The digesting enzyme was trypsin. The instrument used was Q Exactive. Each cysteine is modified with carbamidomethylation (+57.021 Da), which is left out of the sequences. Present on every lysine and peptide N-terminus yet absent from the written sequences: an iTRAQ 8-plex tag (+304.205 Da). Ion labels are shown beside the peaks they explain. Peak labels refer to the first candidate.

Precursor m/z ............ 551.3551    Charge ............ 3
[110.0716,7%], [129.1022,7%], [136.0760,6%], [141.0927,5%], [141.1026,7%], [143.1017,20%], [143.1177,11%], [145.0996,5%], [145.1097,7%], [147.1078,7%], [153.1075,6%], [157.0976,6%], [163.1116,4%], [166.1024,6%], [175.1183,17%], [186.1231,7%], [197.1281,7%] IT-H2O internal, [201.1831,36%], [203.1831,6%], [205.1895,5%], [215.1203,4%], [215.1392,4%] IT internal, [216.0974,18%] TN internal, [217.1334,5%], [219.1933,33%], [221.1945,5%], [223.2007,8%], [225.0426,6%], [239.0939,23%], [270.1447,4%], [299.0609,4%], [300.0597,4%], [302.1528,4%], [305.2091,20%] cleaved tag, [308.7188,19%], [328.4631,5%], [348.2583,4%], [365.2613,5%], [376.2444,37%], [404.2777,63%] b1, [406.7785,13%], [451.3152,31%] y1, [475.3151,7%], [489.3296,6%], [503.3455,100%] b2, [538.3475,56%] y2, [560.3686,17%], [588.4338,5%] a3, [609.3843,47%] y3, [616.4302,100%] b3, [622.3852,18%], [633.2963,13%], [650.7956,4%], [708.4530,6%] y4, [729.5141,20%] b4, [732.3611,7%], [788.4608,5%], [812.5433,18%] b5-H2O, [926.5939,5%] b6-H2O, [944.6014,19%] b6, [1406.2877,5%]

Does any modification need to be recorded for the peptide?
Nope.

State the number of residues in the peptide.
10 amino acid residues.

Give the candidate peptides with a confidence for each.
VVIITNVASK
Conf.: confident
Also possible: none

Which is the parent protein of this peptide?
Glutathione peroxidase (A0A1X8VCI0), residues 33 to 42.

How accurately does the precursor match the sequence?
The calculated value is m/z 551.3571, and the resulting error is -3.6 ppm.

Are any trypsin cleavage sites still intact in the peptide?
No.